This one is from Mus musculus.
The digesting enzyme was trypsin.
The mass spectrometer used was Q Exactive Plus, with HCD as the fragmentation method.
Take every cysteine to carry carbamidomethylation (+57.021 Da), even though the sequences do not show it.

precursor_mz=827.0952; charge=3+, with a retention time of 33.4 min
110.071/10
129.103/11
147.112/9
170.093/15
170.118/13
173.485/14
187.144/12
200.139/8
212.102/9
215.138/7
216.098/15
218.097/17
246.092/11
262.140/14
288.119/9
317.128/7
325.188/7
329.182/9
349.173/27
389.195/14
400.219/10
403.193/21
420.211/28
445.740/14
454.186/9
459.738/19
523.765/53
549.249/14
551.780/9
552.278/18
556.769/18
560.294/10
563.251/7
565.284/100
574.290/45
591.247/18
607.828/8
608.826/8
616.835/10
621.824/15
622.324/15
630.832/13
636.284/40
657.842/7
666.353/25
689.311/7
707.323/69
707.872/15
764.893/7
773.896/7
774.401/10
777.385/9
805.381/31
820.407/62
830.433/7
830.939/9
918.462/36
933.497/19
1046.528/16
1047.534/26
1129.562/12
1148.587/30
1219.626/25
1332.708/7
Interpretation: NMAHHK(hib)LQTLATNLLASEASDK [90%]
Mods: hydroxyisobutyrylation on K6
Formula: C105H175N31O36S
Mass error: +4.1 ppm
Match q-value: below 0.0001
Taxon: Mus musculus
Ions assigned: [(110.071, "imm(H)"), (129.103, "y1-H2O"), (147.112, "y1"), (187.144, "int TL-CO"), (215.138, "int TL"), (216.098, "int TN"), (218.097, "a2"), (246.092, "b2"), (262.140, "y2"), (288.119, "int ASE"), (317.128, "b3"), (329.182, "int TNL"), (349.173, "y3"), (400.219, "int LATN"), (403.193, "b6 2+"), (420.211, "y4"), (454.186, "b4"), (459.738, "b7 2+"), (523.765, "b8 2+"), (549.249, "y5"), (560.294, "int AHHK(hib)"), (563.251, "a5"), (565.284, "b9-H2O 2+"), (574.290, "b9 2+"), (591.247, "b5"), (621.824, "b10-H2O 2+"), (622.324, "b10-NH3 2+"), (630.832, "b10 2+"), (636.284, "y6"), (657.842, "b11-NH3 2+"), (666.353, "b11 2+"), (689.311, "y7-H2O"), (707.323, "y7"), (707.872, "b12-H2O 2+"), (764.893, "b13-H2O 2+"), (773.896, "b13 2+"), (774.401, "b13 2+ isotope"), (777.385, "a6"), (805.381, "b6"), (820.407, "y8"), (830.433, "b14 2+"), (830.939, "b14 2+ isotope"), (918.462, "b7"), (933.497, "y9"), (1046.528, "b8"), (1047.534, "y10"), (1129.562, "b9-H2O"), (1148.587, "y11"), (1219.626, "y12"), (1332.708, "y13")]